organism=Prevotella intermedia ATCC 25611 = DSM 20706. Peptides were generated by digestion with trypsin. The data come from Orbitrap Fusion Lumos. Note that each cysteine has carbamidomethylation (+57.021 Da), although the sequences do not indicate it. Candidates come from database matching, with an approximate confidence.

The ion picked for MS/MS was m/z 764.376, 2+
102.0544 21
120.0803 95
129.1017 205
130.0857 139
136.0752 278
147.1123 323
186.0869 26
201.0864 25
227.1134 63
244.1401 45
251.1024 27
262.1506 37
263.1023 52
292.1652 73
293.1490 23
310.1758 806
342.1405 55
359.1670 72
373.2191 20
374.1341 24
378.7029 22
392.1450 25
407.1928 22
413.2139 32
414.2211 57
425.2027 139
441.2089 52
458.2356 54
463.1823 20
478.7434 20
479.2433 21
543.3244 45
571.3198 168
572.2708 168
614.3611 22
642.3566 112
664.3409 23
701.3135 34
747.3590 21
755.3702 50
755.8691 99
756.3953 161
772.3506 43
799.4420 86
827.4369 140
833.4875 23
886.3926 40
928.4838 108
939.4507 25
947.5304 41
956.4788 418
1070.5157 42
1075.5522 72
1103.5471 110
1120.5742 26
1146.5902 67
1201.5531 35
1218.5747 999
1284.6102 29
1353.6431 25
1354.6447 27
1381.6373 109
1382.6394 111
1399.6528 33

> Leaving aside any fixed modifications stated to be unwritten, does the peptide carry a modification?
The answer is no.

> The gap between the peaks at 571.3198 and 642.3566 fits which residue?
The residue matching the gap of 71.0368 is alanine (A), residue mass 71.0371.

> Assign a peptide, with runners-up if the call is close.
- SRDVIANAEFDYK | 99%

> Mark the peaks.
y1 +K 147.11 | y2 +Y 310.18 | y3 +D 425.20 | y4 +F 572.27 | y5 +E 701.31 | y6 +A 772.35 | y7 +N 886.39 | y9 +IA 1070.52 | y11 +DV 1284.61 | b2 +SR 244.14 | b3 +D 359.17 | b4 +V 458.24 | b5 +I 571.32 | b6 +A 642.36 | b7 +N 756.40 | b7++ 378.70 | b8 +A 827.44 | b8++ 414.22 | b9 +E 956.48 | b9++ 478.74 | b10 +F 1103.55 | b11 +D 1218.57 | b12 +Y 1381.64 | y1-H2O 129.10 | y1-NH3 130.09 | y2-H2O 292.17 | y2-NH3 293.15 | y3-H2O 407.19 | b2-NH3 227.11 | b3-NH3 342.14 | b4-NH3 441.21 | b9-NH3 939.45 | b11-NH3 1201.55 | a5 543.32 | a6 614.36 | a8 799.44 | a9 928.48 | a10 1075.55 | a12 1353.64 | precursor-H2O++ 755.37 | precursor-NH3++ 755.87 | int. AN 186.09 | int. AE 201.09 | int. FD 263.10 | int. EFD-H2O 374.13 | int. EFD 392.15 | int. AEFD 463.18 | E immonium 102.05 | F immonium 120.08 | Y immonium 136.08 | b9++ isotope 479.24 | a12 isotope 1354.64 | b12 isotope 1382.64

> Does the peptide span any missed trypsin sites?
No cut occurred after R2, so the count is 1.